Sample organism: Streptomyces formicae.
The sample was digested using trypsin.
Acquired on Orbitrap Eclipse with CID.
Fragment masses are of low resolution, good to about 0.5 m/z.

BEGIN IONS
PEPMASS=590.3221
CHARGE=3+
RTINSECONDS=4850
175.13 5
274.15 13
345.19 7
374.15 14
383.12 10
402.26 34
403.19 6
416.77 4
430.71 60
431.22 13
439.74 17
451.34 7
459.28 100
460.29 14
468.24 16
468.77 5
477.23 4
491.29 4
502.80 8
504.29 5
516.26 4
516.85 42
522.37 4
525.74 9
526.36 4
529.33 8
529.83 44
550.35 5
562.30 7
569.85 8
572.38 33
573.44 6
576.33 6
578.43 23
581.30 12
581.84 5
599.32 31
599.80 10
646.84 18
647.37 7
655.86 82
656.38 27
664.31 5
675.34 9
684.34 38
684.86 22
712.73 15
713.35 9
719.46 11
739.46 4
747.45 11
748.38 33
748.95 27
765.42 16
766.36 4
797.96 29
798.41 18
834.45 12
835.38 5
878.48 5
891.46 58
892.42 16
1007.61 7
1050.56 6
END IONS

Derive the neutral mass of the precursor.
1767.944 Da, calculated as (m/z − 1.00728) × 3.

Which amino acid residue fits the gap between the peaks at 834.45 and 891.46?
Gap of 57.01 observed, consistent with residue mass 57.02 for glycine (G).

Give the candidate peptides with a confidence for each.
[+304.2071]-SGGTGTLGDFLGGAVR
Est. probability: 0.99
Lower-ranked matches: n/a

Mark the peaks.
y1 175.13, y2 274.15, y3 345.19, y4 402.26, y4 isotope 403.19, b2-H2O 431.22, b7++ 439.74, y5 459.28, y5 isotope 460.29, b8++ 468.24, y10++ 502.80, b9-H2O++ 516.85, b9++ 525.74, y6 572.38, y6 isotope 573.44, y12++ 581.84, b10++ 599.32, b11-H2O++ 646.84, b11++ 655.86, b5 664.31, b12-H2O++ 675.34, b12++ 684.34, b13++ 712.73, y7 719.46, b14-H2O++ 739.46, b6-H2O 747.45, b14++ 748.38, b6 765.42, b6 isotope 766.36, b15++ 797.96, y8 834.45, y8 isotope 835.38, b7 878.48, y9 891.46, y9 isotope 892.42, b9 1050.56

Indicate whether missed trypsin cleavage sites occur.
Count: 0.

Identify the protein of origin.
Long-chain-fatty-acid--CoA ligase (KY5_0297c, A0A291Q1D9), residues 245 to 260.